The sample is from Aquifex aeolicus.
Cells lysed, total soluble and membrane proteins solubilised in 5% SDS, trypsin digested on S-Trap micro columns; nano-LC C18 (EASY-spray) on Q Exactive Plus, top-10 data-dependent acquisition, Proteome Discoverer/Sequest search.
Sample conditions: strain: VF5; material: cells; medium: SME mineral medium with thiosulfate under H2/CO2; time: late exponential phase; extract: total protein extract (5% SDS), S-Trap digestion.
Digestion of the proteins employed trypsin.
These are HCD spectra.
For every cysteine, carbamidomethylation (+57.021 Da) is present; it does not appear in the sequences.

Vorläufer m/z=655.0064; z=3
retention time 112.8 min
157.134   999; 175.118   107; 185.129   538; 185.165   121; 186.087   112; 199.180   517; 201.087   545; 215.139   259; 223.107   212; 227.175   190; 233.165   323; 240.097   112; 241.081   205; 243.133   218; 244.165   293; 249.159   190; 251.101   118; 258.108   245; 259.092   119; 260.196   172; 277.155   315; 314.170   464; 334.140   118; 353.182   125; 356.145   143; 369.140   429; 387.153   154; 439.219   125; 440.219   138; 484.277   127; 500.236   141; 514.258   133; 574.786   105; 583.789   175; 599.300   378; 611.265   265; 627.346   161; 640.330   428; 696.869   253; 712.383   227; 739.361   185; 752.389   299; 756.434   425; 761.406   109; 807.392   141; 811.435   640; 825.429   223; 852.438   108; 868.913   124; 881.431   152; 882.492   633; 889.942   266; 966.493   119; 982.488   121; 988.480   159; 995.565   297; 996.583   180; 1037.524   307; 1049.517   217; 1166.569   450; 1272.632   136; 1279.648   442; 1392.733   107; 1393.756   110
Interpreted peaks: 157.134 = a2, 185.129 = b2, 314.170 = b3, 369.140 = int. EEQ-18, 387.153 = int. EEQ, 439.219 = y3, 500.236 = int. LEEQ, 574.786 = y10-18(2+), 583.789 = y10(2+), 611.265 = y5, 640.330 = y11(2+), 696.869 = y12(2+), 739.361 = y6, 752.389 = y13-17(2+), 825.429 = y14(2+), 852.438 = y7, 881.431 = y15-17(2+), 889.942 = y15(2+), 966.493 = y8, 1037.524 = y9, 1166.569 = y10, 1279.648 = y11, 1392.733 = y12
Matches:
1) ALEEQIIEANLKGDYEK (prob. 0.99)
Modifications: none
Bond coverage: 11 of 16
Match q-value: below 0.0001
Protein match: Chaperone protein ClpB (clpB, O67588)
Location: 554-570
Measured neutral mass: 1961.997 Da
Order not shown by the fragments: A1-L2, E4-Q5, G13-D14, Y15-K17
Probable second peptide in the scan: AEIIGIIPEEPK/2 at m/z 654.87, with 201.087 = b2, 244.165 = y2, 484.277 = b5, 599.300 = y5, 712.383 = y6, 882.492 = y8